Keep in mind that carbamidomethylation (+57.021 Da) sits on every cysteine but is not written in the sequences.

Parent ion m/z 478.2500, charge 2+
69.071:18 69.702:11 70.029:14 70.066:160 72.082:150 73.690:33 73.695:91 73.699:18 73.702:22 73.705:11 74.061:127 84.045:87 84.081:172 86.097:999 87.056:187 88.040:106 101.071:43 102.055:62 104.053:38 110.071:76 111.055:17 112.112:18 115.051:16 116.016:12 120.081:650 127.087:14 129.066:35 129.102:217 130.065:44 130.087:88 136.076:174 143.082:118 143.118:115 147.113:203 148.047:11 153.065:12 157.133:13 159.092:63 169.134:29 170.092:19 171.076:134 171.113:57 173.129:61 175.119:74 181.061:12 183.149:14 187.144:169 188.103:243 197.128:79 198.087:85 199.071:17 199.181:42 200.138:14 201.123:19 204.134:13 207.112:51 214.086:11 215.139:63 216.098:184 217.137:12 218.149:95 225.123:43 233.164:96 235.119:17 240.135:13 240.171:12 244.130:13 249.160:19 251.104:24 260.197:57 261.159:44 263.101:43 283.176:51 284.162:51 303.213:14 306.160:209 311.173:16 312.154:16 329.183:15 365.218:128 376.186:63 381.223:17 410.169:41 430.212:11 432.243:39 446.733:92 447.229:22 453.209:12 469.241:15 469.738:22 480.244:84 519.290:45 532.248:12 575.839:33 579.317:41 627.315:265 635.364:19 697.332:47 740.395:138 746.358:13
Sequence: NTLFDFAK 0.99
Formula: C45H66N10O13
Monoisotopic mass: 954.4811 Da
Precursor mass error: +4.6 ppm
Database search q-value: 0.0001
Protein match: Caspase-8 (NEMVEDRAFT_v1g234921, A7S4V9)
Precursor neutral mass: 954.485 Da
Fragment assignments:
74.061	immonium T
84.081	immonium K-NH3
86.097	immonium L/I
87.056	a1
88.040	immonium D
120.081	immonium F
129.102	y1-H2O
130.087	y1-NH3
147.113	y1
187.144	TL-CO internal
188.103	a2
197.128	TL-H2O internal
198.087	b2-H2O
199.071	b2-NH3
200.138	y2-H2O
201.123	y2-NH3
215.139	TL internal
216.098	b2
218.149	y2
233.164	LF-CO internal
261.159	LF internal
263.101	FD internal
311.173	b3-H2O
312.154	b3-NH3
329.183	b3
365.218	y3
376.186	LFD internal
410.169	FDF internal
469.241	prec-H2O^2
469.738	prec-NH3^2
480.244	y4
627.315	y5
740.395	y6

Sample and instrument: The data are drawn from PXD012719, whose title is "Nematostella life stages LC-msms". The sample material stems from Nematostella vectensis. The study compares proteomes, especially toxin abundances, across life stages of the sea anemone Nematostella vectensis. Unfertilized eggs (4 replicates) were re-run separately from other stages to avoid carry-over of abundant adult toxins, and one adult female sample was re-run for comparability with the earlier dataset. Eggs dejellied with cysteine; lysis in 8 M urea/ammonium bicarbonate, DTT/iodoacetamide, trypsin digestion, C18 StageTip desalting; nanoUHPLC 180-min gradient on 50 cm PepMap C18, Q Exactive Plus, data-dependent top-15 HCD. Cleaved with trypsin. Tandem mass spectra were obtained by HCD.